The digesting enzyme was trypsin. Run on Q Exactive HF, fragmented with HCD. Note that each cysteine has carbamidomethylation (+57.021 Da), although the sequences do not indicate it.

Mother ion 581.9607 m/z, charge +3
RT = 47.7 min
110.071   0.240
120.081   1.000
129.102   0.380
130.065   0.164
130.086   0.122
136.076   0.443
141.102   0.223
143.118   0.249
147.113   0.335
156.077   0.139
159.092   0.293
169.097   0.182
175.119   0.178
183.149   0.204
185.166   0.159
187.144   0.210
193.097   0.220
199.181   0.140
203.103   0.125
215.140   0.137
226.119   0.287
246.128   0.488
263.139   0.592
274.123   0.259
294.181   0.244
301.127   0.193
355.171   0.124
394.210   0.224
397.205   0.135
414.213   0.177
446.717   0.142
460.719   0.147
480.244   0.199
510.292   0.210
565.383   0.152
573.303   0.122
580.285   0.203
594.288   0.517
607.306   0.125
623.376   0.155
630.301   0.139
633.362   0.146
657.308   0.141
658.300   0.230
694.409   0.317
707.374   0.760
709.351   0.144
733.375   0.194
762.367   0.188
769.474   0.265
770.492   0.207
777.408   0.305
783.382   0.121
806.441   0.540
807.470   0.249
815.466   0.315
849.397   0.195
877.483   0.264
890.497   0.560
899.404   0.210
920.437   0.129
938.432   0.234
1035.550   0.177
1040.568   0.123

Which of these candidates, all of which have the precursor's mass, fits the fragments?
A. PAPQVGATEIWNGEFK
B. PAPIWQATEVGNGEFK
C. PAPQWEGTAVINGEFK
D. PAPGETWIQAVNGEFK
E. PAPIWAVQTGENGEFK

The answer is C, PAPQWEGTAVINGEFK. Count of matched b and y ions: 6 for A, 5 for B, 12 for C, 5 for D and 5 for E.

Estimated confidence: 0.99
Interpreted peaks:
120.081 Imm-F
707.374 y6
806.441 y7
594.288 y5
129.102 y1-H2O
147.113 y1
159.092 Imm-W
877.483 y8
294.181 y2
938.432 b9
394.210 b4
141.102 a2
580.285 b5
480.244 y4
849.397 b8-H2O
169.097 b2
1035.550 y10
920.437 b9-H2O
130.086 y1-NH3